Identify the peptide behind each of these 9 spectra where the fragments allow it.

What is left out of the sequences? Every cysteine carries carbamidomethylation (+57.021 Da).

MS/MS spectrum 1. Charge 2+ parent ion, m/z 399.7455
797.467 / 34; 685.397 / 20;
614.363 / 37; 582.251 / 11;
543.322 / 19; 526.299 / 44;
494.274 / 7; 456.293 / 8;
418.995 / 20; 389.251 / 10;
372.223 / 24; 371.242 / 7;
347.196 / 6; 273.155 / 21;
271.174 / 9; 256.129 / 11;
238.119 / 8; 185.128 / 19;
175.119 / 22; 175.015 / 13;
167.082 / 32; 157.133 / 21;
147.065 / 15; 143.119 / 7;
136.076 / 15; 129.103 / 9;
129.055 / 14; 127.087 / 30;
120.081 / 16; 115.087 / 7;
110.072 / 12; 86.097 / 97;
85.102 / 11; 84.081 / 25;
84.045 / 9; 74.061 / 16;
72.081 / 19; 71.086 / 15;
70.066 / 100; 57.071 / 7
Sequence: IAASPLAR
Confidence: 0.90
Calculated mass: 797.4759 Da
Assigned peaks:
70.066 imm(P)
86.097 imm(L/I)
157.133 a2
175.119 y1
185.128 b2
238.119 internal ASP-18
256.129 internal ASP
456.293 y4
526.299 y5-17
543.322 y5
614.363 y6
685.397 y7

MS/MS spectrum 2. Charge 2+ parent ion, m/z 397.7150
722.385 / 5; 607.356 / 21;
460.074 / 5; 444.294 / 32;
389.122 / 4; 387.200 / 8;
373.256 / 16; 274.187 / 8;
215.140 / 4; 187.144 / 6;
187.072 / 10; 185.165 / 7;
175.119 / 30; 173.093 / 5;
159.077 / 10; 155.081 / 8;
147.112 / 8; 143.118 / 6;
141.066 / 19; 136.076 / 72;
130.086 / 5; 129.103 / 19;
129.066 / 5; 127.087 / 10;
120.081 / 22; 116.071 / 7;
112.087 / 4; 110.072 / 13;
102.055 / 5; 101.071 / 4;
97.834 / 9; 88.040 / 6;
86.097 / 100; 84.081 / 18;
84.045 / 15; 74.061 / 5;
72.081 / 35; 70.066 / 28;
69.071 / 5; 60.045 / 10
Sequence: none found

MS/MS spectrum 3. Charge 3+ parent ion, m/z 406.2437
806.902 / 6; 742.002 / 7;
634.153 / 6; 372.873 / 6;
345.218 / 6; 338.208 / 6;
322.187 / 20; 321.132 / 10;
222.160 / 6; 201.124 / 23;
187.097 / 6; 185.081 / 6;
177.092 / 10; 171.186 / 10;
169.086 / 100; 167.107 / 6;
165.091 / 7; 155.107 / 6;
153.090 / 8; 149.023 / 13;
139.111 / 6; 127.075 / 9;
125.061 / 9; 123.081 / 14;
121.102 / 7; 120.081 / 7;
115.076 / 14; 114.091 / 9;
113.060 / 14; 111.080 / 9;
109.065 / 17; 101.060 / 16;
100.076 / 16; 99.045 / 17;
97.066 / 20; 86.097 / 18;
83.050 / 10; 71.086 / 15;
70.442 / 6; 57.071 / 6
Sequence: VTEIVTLSNIK
Confidence: 0.30
Other possibilities: anything else - 0.70
Assigned peaks:
86.097 imm(L/I)
201.124 b2
338.208 y6(2+)

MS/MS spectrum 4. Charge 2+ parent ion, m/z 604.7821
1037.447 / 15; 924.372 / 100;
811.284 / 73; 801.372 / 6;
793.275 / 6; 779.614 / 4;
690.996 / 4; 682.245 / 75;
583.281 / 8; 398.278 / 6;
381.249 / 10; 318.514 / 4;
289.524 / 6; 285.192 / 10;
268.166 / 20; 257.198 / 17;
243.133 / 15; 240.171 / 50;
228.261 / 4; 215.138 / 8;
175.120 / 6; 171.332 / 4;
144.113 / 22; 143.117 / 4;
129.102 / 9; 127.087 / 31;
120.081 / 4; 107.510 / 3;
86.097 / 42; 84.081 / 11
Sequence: no reliable match

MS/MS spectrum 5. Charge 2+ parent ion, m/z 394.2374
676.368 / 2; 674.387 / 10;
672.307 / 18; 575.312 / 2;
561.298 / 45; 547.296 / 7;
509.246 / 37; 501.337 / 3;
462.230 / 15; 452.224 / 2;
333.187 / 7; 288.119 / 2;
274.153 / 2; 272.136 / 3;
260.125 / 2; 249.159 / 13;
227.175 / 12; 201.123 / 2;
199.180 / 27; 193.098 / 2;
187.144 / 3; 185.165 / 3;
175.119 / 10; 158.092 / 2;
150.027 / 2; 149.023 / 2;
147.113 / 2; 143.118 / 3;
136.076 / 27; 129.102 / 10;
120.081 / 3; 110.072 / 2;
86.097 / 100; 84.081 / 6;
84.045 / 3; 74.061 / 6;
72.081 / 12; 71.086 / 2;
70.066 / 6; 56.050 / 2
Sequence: LLVESAR
Confidence: 0.80
Other possibilities: LIVESAR - 0.05; anything else - 0.15
Assigned peaks, taking the likeliest candidate:
72.081 imm(V)
84.045 imm(E-18)
86.097 imm(L/I)
158.092 y1-17
175.119 y1
199.180 a2
227.175 b2
288.119 internal ESA
333.187 y3
462.230 y4
561.298 y5
674.387 y6

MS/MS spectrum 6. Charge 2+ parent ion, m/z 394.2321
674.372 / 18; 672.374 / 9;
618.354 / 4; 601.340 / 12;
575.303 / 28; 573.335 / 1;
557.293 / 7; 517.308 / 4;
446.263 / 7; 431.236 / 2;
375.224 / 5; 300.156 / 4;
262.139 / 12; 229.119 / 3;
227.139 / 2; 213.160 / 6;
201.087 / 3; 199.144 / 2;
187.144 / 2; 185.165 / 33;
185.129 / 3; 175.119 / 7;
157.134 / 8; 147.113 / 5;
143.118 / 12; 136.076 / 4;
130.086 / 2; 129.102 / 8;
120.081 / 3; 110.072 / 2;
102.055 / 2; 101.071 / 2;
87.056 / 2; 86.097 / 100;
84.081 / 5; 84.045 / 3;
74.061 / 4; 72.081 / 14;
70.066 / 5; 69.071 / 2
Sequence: IVEALDK
Confidence: 0.98
Calculated mass: 786.4487 Da
Assigned peaks:
72.081 imm(V)
84.045 imm(E-18)
84.081 imm(K-17)
86.097 imm(L/I)
102.055 imm(E)
129.102 y1-18
130.086 y1-17
147.113 y1
157.134 internal AL-28
185.129 internal AL
185.165 a2
201.087 internal EA
213.160 b2
229.119 internal VE
262.139 y2
300.156 internal VEA
375.224 y3
446.263 y4
557.293 y5-18
575.303 y5
674.372 y6

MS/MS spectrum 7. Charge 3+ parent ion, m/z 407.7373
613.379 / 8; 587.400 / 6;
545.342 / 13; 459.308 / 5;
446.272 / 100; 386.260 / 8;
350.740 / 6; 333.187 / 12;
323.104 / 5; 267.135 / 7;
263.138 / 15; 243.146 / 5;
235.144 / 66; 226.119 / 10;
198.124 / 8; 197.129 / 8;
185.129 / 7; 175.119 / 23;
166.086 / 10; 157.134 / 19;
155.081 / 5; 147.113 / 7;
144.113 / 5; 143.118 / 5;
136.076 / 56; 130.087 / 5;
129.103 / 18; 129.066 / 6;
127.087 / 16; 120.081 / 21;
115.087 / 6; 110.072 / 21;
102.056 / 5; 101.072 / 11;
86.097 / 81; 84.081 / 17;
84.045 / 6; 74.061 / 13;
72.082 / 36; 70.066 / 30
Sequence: no confident match

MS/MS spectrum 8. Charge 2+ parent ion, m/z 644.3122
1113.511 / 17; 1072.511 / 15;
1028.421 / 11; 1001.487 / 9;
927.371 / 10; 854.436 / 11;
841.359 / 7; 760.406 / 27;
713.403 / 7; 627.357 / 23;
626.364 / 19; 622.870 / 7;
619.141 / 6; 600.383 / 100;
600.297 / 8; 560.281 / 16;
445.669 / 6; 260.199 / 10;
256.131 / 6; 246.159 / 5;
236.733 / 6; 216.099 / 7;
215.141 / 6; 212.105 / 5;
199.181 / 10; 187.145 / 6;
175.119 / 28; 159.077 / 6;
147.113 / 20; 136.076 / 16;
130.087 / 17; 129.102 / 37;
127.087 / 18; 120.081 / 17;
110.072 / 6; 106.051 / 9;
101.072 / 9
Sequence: no confident match

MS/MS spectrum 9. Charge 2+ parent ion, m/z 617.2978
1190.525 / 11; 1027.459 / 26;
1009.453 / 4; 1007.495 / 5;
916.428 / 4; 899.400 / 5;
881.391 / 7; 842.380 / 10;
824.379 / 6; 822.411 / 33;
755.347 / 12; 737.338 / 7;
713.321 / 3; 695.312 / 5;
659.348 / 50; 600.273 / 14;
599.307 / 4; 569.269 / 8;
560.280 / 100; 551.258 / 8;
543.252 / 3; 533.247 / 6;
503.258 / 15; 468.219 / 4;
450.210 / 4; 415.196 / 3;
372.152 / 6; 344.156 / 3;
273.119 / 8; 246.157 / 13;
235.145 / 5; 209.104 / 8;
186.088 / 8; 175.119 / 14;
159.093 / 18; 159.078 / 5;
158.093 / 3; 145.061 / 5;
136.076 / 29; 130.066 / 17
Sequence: QADVSPDQFAR
Confidence: 0.35
Other possibilities: SGQASEQASAAAR - 0.05; anything else - 0.60
Assigned peaks, taking the likeliest candidate:
158.093 y1-17
175.119 y1
246.157 y2
695.312 b7-18
713.321 b7

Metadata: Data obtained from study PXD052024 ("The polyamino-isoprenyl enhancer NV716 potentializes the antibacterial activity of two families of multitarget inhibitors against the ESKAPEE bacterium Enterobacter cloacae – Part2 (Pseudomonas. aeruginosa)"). organism=Pseudomonas aeruginosa BWHPSA046. Target proteins of the cyclophostin/cyclipostin analog inhibitor probe CyC32yne were captured from a total lysate of Pseudomonas aeruginosa PAO1 by click-chemistry activity-based protein profiling. Probe-treated lysate was compared with a DMSO control lysate by label-free proteomics. Lysate (1 mg/mL) incubated with CyC32yne 200 µM or DMSO overnight; click reaction with desthiobiotin-PEG3-azide; acetone precipitation; streptavidin enrichment; in-gel trypsin digestion; nanoLC-MS/MS on Q Exactive Plus (HCD). Cleavage enzyme: trypsin. Recorded on Q Exactive Plus. Fragment peaks have been charge-reduced to 1+ wherever their charge could be determined.